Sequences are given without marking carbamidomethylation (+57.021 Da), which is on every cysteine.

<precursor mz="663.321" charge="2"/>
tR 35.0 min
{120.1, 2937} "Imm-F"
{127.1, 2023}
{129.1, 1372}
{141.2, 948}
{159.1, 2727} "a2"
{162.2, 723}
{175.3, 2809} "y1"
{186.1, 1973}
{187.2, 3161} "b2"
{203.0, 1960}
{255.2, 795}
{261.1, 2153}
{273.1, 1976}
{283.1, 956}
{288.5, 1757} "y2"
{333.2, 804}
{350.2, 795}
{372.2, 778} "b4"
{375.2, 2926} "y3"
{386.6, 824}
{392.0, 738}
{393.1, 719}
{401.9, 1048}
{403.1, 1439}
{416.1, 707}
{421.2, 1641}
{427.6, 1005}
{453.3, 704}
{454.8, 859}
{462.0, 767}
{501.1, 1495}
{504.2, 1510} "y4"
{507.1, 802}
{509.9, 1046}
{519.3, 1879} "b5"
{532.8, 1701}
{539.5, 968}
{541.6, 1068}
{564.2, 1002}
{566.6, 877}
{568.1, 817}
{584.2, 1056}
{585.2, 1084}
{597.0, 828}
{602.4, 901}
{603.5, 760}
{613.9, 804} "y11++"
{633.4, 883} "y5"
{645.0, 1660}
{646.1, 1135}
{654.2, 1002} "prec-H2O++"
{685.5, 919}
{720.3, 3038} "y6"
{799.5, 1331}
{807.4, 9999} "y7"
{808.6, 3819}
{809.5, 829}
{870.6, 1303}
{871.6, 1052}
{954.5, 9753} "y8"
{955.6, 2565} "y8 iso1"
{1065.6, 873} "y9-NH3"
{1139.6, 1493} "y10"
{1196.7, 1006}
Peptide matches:
1. VSGQFSSEESLR [0.99]
Chemical formula: C55H88N16O22
Share of listed intensity explained: 48%

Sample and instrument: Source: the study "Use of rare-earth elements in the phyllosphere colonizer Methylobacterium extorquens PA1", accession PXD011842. The sample originates from Methylorubrum extorquens PA1. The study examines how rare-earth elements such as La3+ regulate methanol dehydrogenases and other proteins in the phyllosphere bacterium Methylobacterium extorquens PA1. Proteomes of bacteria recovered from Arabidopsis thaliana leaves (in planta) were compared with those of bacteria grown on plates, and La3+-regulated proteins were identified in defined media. Recorded for this sample: strain: PA1; material: bacterial cells. The protein sample was treated with trypsin for digestion. MS2 spectra: HCD, acquired on Orbitrap Fusion. Expect fragment mass errors of up to 0.5 m/z.